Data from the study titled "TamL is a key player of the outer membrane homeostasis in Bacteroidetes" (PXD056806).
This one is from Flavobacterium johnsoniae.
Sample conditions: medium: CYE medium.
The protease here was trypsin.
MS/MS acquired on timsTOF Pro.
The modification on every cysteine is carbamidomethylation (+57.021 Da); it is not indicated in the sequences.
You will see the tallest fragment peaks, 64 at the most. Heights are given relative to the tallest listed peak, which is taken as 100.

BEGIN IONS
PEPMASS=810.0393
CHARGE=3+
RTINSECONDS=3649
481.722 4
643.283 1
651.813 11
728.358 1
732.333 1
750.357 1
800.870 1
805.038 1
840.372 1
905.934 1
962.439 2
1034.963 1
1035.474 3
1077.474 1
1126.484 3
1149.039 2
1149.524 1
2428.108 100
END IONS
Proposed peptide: MDLDFKFNDPKDPNHFYER
ID confidence: 90%
Error: +0.3 ppm | Bond coverage: 6 of 18 | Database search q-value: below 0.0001 | Precursor neutral mass: 2427.096 Da
Assignments:
2428.108: p
651.813: y10^2
481.722: y7^2
1126.484: b9
962.439: y7
1149.039: y18^2
750.357: b6
1034.963: y16^2
732.333: b6-H2O
1077.474: y8